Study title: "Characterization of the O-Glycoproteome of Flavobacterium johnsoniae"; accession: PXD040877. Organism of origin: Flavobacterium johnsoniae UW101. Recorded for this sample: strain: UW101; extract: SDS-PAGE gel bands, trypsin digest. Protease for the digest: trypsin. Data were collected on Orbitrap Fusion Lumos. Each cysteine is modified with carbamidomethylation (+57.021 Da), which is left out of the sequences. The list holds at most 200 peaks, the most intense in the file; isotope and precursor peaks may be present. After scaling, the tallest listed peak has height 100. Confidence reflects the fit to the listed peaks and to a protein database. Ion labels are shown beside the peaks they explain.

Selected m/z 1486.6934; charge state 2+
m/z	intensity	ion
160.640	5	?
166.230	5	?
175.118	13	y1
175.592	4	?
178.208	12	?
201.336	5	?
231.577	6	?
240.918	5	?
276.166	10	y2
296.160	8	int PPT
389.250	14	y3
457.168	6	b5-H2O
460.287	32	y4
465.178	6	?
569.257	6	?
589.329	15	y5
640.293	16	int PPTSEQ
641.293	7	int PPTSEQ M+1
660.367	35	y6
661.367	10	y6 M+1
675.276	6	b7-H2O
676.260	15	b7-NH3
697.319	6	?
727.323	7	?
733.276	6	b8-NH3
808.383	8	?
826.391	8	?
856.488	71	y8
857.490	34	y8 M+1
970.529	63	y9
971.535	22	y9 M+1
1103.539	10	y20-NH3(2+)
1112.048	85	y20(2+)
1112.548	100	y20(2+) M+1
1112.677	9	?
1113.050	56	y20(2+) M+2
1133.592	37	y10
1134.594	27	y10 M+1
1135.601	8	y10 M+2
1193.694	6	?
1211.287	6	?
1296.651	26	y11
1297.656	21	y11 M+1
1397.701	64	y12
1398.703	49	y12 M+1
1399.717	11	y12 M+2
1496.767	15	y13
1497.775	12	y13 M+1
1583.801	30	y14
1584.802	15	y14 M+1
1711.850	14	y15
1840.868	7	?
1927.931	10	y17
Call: NTDGSFAGPPTSEQSVTYYNPVAEALTR
Assignment confidence: 99%
Lower-ranked matches: nothing close
PTMs: none; Theoretical neutral mass: 2971.3836 Da; Matched intensity: 90%; Cleavages seen: 16 of 27; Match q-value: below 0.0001; Source protein: SusC-like TonB-dependent receptor (Fjoh_4951, A5FA22); Residues: 431-458; Neutral mass: 2971.372 Da; Residues whose order the peaks leave open: N1-G8, P9-T11, S12-E13, P21-V22